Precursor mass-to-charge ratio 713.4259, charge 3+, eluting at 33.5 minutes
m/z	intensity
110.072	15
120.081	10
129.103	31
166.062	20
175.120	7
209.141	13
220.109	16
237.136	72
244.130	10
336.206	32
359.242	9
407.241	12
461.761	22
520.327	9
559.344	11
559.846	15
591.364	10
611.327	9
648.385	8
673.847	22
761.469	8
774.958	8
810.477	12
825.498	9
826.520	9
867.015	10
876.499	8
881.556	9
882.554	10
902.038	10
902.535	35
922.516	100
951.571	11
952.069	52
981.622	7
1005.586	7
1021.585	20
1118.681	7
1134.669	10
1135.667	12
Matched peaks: y1 175.120, y3 359.242, y5 611.327, y8 922.516, y8^2 461.761, y9 1021.585, y10 1134.669, y17^2 902.038, y18^2 951.571, b2 237.136, b3 336.206, b4 407.241, b5 520.327, b6 591.364, b7 648.385, b8 761.469, b9 876.499, b11^2 559.344, a2 209.141, int(DK) 244.130, imm. H 110.072, y10 iso1 1135.667
Proposed peptide: VHVALAGIDKLVPTLHDALR
Conf.: very strong, 99%
Mass error: +8.7 ppm | Share of listed intensity explained: 59% | Protein: (Fe-S)-binding protein (C3Y92_09480, A0A4P6HN49) | Protein positions: 233-252 | Observed mass: 2137.256 Da | Stretches of unproven order: V1-H2, P13-L15, H16-D17, A18-L19

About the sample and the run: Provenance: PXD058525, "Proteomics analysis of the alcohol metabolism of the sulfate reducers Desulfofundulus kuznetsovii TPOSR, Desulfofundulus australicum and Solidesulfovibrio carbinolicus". Sample details: material: cells; genotype: wild type; treatment: electron donor: methanol; dose: 20 mM; medium: sulfate basal medium with cobalt and vitamin B12; time: mid-exponential phase. Proteolysis: trypsin. Spectra from Orbitrap Exploris 480, fragmentation method HCD.